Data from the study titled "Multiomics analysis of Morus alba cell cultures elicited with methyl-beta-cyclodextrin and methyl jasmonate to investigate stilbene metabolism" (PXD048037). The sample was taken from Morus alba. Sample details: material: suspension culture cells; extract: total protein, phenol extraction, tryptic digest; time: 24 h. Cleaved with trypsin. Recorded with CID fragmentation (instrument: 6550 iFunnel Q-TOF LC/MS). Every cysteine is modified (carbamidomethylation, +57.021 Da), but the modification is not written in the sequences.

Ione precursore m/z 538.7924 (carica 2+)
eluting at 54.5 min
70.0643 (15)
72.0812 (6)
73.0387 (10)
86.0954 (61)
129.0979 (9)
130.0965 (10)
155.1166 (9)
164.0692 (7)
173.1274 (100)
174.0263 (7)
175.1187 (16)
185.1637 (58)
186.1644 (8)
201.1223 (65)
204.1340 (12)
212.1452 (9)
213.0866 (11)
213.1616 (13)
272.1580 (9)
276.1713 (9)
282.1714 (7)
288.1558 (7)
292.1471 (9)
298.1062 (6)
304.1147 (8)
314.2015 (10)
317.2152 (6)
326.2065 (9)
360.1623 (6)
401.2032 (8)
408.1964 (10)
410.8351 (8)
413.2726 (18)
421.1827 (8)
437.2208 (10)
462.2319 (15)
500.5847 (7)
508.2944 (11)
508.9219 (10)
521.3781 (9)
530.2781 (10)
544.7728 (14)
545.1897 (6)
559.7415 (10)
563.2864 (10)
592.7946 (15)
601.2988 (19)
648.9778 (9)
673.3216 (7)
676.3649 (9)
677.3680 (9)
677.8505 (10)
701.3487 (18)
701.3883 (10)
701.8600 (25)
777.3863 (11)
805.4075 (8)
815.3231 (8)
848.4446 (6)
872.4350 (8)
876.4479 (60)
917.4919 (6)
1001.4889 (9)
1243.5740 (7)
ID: TVAELMDIGK (fairly high, 90%)
Mods: none; Formula: C46H81N11O16S; Theoretical neutral mass: 1075.5583 Da; Error: +11.0 ppm; Explained intensity: 39%; Cleavages seen: 6 of 9; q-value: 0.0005; Protein: urease (L484_006750, W9RK76); Position in protein: 53-62; Order taken from the database: T1-V2, M6-D7, G9-K10
Explained peaks: 204.1340 is y_2; 317.2152 is y_3; 563.2864 is y_5; 676.3649 is y_6; 805.4075 is y_7; 876.4479 is y_8; 201.1223 is b_2; 272.1580 is b_3; 401.2032 is b_4; 173.1274 is a_2; 530.2781 is parent-NH3(2+); 72.0812 is imm(V); 86.0954 is imm(L/I)